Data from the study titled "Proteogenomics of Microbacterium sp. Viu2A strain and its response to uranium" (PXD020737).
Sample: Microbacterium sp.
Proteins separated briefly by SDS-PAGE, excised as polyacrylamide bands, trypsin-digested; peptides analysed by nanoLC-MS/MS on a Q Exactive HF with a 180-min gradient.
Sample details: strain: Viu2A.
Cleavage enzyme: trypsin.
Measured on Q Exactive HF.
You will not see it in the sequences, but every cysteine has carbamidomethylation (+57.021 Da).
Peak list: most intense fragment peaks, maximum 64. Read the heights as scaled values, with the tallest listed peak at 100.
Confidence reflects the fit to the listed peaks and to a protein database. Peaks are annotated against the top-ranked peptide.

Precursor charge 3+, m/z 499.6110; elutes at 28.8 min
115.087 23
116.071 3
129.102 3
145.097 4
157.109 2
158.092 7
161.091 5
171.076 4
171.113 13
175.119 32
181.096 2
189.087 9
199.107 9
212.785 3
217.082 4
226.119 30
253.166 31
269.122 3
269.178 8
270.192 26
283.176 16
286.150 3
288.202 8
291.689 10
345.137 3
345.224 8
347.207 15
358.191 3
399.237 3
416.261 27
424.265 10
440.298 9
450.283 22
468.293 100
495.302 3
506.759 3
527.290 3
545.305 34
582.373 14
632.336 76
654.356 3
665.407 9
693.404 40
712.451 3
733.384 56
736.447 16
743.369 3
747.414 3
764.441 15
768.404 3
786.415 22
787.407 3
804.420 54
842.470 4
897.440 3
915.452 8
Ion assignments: 175.119 y1, 288.202 y2, 416.261 y3, 545.305 y4, 632.336 y5, 733.384 y6, 804.420 y7, 270.192 b2, 468.293 b4, 283.176 b5(2+), 693.404 b6, 347.207 b6(2+), 764.441 b7, 157.109 y1-H2O, 158.092 y1-NH3, 399.237 y3-NH3, 527.290 y4-H2O, 358.191 y6-H2O(2+), 786.415 y7-H2O, 915.452 y8-NH3, 506.759 y9-NH3(2+), 253.166 b2-NH3, 450.283 b4-H2O, 747.414 b7-NH3, 440.298 a4, 665.407 a6, 736.447 a7, 161.091 TS-CO internal, 171.076 TS-H2O internal, 171.113 PT-CO internal, 181.096 PT-H2O internal, 189.087 TS internal, 199.107 PT internal, 217.082 SE internal, 226.119 PQ internal
Best match: LRPTPQATSEQLR [firm]
Modified residues: none
Formula: C63H109N21O21
Precursor error: +0.3 ppm
Explained intensity: 86%
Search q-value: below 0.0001
Protein match: DNA-binding response regulator MtrA (mtrA, A0A4Y4B8L0)